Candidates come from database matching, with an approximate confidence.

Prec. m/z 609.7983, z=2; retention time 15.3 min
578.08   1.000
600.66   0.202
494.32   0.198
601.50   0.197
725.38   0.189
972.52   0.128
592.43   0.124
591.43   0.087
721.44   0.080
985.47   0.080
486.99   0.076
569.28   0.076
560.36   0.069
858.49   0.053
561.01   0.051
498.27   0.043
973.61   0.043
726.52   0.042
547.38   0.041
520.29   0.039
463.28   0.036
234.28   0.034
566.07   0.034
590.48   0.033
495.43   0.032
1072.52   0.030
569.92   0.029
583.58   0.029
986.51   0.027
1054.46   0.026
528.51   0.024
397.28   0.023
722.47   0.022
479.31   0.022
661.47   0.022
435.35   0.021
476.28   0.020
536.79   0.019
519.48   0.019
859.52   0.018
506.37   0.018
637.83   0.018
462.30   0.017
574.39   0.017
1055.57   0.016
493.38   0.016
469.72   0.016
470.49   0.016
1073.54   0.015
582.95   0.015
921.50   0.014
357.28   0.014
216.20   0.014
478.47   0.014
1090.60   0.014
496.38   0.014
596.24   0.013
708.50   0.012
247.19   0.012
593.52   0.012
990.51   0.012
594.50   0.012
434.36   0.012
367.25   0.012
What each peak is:
| m/z | ion |
|---|---|
| 600.66 | precursor-H2O++ |
| 494.32 | y4+ |
| 725.38 | b6+ |
| 972.52 | y8+ |
| 591.43 | y5-NH3+ |
| 721.44 | y6+ |
| 985.47 | b8+ |
| 486.99 | y8++ |
| 560.36 | y9++ |
| 858.49 | y7+ |
| 498.27 | b4+ |
| 973.61 | y8+ M+1 |
| 726.52 | b6+ M+1 |
| 234.28 | y2+ |
| 590.48 | y5-H2O+ |
| 495.43 | y4+ M+1 |
| 1072.52 | b9+ |
| 986.51 | b8+ M+1 |
| 1054.46 | b9-H2O+ |
| 397.28 | y3+ |
| 722.47 | y6+ M+1 |
| 859.52 | y7+ M+1 |
| 1073.54 | b9+ M+1 |
Matches:
1) VM(+15.99)NHLNPYSK (high)
Matched intensity: 42%; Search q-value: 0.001; Observed mass: 1217.582 Da; Residues whose order the peaks leave open: L5-N6

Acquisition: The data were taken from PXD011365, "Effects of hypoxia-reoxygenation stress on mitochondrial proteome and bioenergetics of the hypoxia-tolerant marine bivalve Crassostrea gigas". Source organism: Magallana gigas. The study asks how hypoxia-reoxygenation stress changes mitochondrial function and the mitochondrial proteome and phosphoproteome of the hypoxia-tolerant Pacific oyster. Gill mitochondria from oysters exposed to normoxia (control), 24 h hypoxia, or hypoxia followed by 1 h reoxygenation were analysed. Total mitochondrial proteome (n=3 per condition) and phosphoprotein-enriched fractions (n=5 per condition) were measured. Sample details: material: gill mitochondria. The protein sample was treated with trypsin for digestion. Acquired with CID fragmentation. The fragment scans are low resolution (about ±0.5 m/z).